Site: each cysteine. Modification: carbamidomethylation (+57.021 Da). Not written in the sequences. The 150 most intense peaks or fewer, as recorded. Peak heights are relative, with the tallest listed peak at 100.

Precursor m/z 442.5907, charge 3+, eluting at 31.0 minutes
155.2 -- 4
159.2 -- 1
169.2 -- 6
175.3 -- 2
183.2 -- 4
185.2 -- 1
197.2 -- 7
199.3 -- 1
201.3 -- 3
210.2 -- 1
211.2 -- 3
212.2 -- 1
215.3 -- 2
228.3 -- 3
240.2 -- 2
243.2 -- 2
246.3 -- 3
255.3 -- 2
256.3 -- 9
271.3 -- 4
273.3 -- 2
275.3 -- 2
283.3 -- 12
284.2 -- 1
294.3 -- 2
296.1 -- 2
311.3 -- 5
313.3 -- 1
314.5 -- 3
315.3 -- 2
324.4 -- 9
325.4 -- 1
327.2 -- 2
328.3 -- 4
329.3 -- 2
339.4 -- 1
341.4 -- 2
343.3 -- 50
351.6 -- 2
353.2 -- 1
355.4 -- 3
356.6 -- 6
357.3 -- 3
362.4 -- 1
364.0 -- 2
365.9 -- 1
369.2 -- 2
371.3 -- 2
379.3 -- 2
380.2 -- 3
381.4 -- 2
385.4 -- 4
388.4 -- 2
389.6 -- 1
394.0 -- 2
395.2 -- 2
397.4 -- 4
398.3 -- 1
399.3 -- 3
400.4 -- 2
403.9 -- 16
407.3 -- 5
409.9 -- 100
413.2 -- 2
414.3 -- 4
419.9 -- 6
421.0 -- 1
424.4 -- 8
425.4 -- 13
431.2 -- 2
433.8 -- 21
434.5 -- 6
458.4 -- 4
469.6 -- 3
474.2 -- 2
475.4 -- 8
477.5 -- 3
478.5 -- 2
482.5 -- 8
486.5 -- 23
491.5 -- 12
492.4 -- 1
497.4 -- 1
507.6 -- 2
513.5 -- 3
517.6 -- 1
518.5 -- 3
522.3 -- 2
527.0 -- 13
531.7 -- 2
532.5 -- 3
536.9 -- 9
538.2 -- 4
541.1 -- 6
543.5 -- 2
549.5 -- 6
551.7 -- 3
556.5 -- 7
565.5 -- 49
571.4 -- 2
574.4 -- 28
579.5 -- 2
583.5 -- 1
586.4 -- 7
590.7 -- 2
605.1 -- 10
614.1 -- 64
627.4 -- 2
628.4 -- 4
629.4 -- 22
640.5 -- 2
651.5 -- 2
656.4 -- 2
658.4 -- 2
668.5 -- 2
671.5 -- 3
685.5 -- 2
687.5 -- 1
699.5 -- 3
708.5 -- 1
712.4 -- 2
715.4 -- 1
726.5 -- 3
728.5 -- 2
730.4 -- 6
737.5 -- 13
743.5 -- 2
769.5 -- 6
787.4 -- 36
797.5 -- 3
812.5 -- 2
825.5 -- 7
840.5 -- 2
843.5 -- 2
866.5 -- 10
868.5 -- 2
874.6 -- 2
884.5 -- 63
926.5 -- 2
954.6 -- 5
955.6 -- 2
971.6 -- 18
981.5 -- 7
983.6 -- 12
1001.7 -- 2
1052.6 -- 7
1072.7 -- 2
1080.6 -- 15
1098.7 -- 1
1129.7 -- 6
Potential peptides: {"VPGTPFRLDPVK": 0.99}
Mods: none; Calculated mass: 1324.7503 Da; Intensity explained: 40%; Bonds covered: 8 of 11; Order taken from the database: P5-R7, V11-K12
Fragment matches: y_2 (246.3), y_3 (343.3), y_4 (458.4), y_5 (571.4), y_8 (971.6), y_8++ (486.5), y_9++ (536.9), y_10 (1129.7), y_10++ (565.5), y_11++ (614.1), y_11+++ (409.9), b_2 (197.2), b_8 (868.5), b_9 (983.6), b_10 (1080.6), y_11-H2O++ (605.1), b_7-H2O (737.5), a_2 (169.2)

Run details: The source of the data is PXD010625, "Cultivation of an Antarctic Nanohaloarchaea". Protease: trypsin. Source instrument: Orbitrap Fusion Lumos. The fragment scans are low resolution (about ±0.5 m/z).